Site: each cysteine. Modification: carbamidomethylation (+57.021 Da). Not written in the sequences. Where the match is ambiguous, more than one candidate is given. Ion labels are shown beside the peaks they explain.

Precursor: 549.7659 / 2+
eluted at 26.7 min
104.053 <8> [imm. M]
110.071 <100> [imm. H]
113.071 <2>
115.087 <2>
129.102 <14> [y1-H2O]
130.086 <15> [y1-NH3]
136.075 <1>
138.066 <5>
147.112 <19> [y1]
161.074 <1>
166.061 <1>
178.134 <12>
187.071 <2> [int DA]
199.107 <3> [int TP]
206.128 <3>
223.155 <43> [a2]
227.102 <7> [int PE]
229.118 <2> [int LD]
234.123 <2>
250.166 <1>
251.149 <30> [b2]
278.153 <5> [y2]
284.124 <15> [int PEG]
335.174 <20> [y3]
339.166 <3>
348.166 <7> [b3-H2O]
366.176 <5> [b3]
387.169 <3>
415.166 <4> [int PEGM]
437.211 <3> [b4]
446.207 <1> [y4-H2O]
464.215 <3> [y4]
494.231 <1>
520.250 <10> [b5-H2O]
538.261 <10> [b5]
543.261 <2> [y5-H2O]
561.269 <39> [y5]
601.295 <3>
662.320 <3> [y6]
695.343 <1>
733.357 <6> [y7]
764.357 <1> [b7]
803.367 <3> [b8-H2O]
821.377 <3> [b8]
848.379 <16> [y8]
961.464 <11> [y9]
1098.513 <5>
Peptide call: HLDATPEGMK (high)
Calculated mass: 1097.5175 Da | Error: -0.3 ppm

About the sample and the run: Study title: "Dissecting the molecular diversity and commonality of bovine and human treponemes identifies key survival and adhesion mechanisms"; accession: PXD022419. The peptides result from digestion with trypsin. Recorded on Q Exactive.